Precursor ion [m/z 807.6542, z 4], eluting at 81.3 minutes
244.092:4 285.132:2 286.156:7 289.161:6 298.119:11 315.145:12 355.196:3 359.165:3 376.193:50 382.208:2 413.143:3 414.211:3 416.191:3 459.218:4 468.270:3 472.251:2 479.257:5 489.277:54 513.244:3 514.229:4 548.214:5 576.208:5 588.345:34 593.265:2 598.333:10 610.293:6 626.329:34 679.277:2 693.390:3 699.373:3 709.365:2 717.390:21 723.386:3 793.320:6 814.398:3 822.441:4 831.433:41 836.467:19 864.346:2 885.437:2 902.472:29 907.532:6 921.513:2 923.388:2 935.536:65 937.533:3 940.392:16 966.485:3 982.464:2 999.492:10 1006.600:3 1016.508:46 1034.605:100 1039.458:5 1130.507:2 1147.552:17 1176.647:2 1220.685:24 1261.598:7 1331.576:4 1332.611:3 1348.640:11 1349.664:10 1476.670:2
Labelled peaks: y_2 at 289.16, y_3 at 376.19, y_4 at 489.28, y_5 at 588.35, y_6 at 717.39, y_7 at 831.43, y_8 at 902.47, y_9 at 1016.51, y_10 at 1147.55, y_11 at 1261.60, y_12 at 1348.64, y_13 at 1476.67, b_4 at 479.26, b_5 at 626.33, b_6 at 723.39, b_7 at 836.47, b_8 at 935.54, b_8++ at 468.27, b_9 at 1034.61, b_10 at 1220.69, y_3-NH3 at 359.17, y_4-NH3 at 472.25, y_6-H2O at 699.37, y_7-NH3 at 814.40, y_8-NH3 at 885.44, y_9-NH3 at 999.49, a_5 at 598.33, NE internal at 244.09, HF internal at 285.13, VW internal at 286.16, WQ internal at 315.15, VWQ internal at 414.21, WQT internal at 416.19, LDHF internal at 513.24
Putative peptide: LLDHFPLVVWQTGSGTQSNMNANEVISNR (prob. 0.99)
Modifications: none
Calculated monoisotopic mass: 3226.5829 Da
Precursor mass error: +1.5 ppm
Matched intensity: 83%
Protein's organism: Sordaria macrospora
Observed mass: 3226.588 Da
Residues the ladder does not order: L1-H4, Q11-T16, N28-R29

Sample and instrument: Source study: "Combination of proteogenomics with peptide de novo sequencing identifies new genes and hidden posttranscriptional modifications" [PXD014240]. The sample was taken from Sordaria macrospora. Recorded for this sample: strain: R19027 (wild type); genotype: wild type; genome: PRJNA391581; material: mycelium; time: 7 days; medium: BMM liquid medium; method: trypsin digestion, pH 8. Digest: trypsin.